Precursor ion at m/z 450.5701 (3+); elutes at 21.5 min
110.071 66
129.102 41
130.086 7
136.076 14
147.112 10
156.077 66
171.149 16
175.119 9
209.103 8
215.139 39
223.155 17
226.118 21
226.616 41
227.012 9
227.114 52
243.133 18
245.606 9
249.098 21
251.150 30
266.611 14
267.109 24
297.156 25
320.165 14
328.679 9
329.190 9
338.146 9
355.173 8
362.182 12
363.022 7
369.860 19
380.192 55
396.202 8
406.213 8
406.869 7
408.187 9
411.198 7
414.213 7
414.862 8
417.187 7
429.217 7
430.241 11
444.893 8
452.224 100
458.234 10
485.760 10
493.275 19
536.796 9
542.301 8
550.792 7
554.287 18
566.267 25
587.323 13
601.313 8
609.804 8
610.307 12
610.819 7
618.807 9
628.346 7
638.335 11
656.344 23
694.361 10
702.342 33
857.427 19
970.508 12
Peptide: IEHLYKNPQAH, probability 0.99
Molecular formula: C61H92N18O17; Calculated monoisotopic mass: 1348.6888 Da; Protein's organism: Homo sapiens; Precursor neutral mass: 1348.688 Da; Order not shown by the fragments: none
Assignments: 156.077 [y1]; 227.114 [y2]; 355.173 [y3]; 452.224 [y4]; 226.616 [y4^2]; 566.267 [y5]; 694.361 [y6]; 857.427 [y7]; 429.217 [y7^2]; 970.508 [y8]; 485.760 [y8^2]; 554.287 [y9^2]; 369.860 [y9^3]; 618.807 [y10^2]; 243.133 [b2]; 380.192 [b3]; 493.275 [b4]; 656.344 [b5]; 209.103 [y2-18]; 338.146 [y3-17]; 609.804 [y10-18^2]; 362.182 [b3-18]; 638.335 [b5-18]; 215.139 [a2]; 628.346 [a5]; 444.893 [p-17^3]; 223.155 [HL-28 internal]; 226.118 [PQ internal]; 249.098 [EH-18 internal]; 251.150 [HL internal]; 267.109 [EH internal]; 297.156 [PQA internal]; 411.198 [NPQA internal]; 414.213 [HLY internal]; 110.071 [H immonium]; 136.076 [Y immonium]

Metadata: Taxon: Homo sapiens. Dissociation method: HCD.